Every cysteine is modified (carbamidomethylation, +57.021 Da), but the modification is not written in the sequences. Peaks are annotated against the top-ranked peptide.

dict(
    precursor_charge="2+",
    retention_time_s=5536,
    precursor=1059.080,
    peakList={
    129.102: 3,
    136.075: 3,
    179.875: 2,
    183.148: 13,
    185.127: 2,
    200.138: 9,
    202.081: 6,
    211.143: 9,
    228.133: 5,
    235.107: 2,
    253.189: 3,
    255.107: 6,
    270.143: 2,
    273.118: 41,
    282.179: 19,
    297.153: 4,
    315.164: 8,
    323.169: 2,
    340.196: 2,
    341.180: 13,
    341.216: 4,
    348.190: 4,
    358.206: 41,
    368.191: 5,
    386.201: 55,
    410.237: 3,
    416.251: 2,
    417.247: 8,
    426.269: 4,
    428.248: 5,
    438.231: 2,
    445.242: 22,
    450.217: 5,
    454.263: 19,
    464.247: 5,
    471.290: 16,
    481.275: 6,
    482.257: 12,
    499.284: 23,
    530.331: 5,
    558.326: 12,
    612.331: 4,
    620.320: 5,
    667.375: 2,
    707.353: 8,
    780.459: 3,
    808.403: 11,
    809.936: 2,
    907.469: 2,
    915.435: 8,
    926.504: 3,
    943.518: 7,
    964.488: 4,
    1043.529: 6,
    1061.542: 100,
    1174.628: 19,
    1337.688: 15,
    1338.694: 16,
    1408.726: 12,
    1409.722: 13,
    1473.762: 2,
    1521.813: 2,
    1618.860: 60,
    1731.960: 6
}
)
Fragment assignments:
ion	m/z
y1-H2O	129.102
imm. Y	136.075
int(LP-CO)	183.148
int(IA)	185.127
int(NI-CO)	200.138
int(SN)	202.081
int(LP)	211.143
int(NI)	228.133
int(AY)	235.107
b3-H2O	255.107
b3	273.118
int(PIA)	282.179
int(SNI-H2O)	297.153
int(SNI)	315.164
int(NIL)	341.216
int(IAY)	348.190
a4	358.206
b4-H2O	368.191
b4	386.201
int(SNIL)	428.248
int(PIAY)	445.242
y4	450.217
a5	471.290
b5-H2O	481.275
b5-NH3	482.257
b5	499.284
int(PIAYI)	558.326
y6	620.320
y7	707.353
b8	780.459
y8	808.403
y16^2	809.936
y9	907.469
b9	943.518
y10	964.488
y11-H2O	1043.529
y11	1061.542
y12	1174.628
y13	1337.688
y13 M+1	1338.694
y14	1408.726
y14 M+1	1409.722
y15	1521.813
y16	1618.860
Peptide call: ASNILPIAYIPGVTSGLSTDK (prob. 99%)
Modified residues: none | Calculated monoisotopic mass: 2116.1416 Da | Explained intensity: 87%

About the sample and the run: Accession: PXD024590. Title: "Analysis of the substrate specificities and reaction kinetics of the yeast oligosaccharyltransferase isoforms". Derived from Saccharomyces cerevisiae. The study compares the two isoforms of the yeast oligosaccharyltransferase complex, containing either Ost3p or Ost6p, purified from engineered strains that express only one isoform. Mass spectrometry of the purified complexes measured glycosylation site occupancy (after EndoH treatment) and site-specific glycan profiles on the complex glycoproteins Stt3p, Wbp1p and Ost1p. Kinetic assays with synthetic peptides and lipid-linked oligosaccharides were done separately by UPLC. Digested with trypsin. Spectra were recorded on Q Exactive using HCD fragmentation.